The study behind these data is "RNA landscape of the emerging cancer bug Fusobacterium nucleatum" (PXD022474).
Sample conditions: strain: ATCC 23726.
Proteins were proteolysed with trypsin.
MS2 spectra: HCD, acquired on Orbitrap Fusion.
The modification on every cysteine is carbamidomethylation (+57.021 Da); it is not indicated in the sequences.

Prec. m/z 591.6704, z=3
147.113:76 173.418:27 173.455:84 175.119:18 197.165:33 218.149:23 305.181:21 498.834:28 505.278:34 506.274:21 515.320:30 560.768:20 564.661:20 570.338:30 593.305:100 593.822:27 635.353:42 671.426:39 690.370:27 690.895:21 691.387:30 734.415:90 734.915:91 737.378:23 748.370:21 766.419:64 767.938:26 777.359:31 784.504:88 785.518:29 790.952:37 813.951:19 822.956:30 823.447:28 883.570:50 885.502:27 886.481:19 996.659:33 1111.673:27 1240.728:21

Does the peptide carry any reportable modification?
Yes, this peptide has oxidation on M5.

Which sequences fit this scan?
#1 KLSGM(+15.99)EDLVLRPLSAK - 0.99

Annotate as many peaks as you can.
y1 147.113; y2 218.149; y3 305.181; y9^2 498.834; y5 515.320; prec-CH4SO^3 570.338; y6 671.426; y14-CH4SO^2 734.415; b13^2 734.915; y14^2 766.419; b7 777.359; y7 784.504; y15-CH4SO^2 790.952; b15^2 813.951; y15^2 822.956; y8 883.570; y9 996.659; y10 1111.673; y11 1240.728